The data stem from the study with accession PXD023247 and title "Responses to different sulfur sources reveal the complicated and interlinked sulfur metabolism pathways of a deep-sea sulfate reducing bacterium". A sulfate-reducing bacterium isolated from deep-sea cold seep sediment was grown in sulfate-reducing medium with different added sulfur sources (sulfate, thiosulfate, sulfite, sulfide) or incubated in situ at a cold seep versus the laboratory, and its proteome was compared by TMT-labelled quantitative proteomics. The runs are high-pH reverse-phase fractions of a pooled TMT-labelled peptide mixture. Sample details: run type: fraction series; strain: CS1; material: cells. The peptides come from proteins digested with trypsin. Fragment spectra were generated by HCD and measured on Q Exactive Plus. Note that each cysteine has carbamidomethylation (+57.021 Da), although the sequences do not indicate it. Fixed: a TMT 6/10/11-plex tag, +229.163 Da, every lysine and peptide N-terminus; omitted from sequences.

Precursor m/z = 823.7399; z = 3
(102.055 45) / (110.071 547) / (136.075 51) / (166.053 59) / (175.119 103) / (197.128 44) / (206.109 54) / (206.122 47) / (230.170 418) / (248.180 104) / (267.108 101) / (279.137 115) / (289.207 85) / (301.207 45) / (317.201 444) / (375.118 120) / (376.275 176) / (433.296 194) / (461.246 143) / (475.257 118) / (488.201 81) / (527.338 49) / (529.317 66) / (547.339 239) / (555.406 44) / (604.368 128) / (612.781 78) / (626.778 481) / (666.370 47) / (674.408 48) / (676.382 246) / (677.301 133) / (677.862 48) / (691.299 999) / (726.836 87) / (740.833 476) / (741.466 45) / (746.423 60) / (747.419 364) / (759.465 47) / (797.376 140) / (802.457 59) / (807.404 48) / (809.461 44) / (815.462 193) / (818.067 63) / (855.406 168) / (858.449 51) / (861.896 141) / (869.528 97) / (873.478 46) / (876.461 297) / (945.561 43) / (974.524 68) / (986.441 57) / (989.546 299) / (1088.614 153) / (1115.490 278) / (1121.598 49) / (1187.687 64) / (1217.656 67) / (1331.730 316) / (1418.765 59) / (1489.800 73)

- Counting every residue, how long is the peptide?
  17 residues.

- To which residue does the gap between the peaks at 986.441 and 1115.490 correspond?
  The gap is 129.049, which matches glutamate (E), residue mass 129.043.

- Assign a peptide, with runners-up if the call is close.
  AYFEDMEHEVLEAENGK
Estimated confidence: 0.99
Also possible: none found

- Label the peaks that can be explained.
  {"y1": 376.28, "y2": 433.30, "y3": 547.34, "y4": 676.38, "y5": 747.42, "y6": 876.46, "y7": 989.55, "y8": 1088.61, "y9": 1217.66, "y10^2+": 677.86, "b1": 301.21, "b5": 855.41, "b6": 986.44, "b7": 1115.49, "b8^2+": 626.78, "b9^2+": 691.30, "b10^2+": 740.83, "b11^2+": 797.38, "b12^2+": 861.90, "y6-18": 858.45, "precursor-17^3+": 818.07, "int. EH": 267.11, "immonium E": 102.06, "immonium H": 110.07, "immonium Y": 136.08, "intact tag": 230.17}
Probable co-eluting peptide: SPLFTGIIEGTGAR, charge 2, m/z 824.47; its peaks: y1 175.12, y5 461.25, b3 527.34, b4 674.41, y9 873.48, b7 945.56, y10 974.52, y11 1121.60, b9 1187.69, y13 1331.73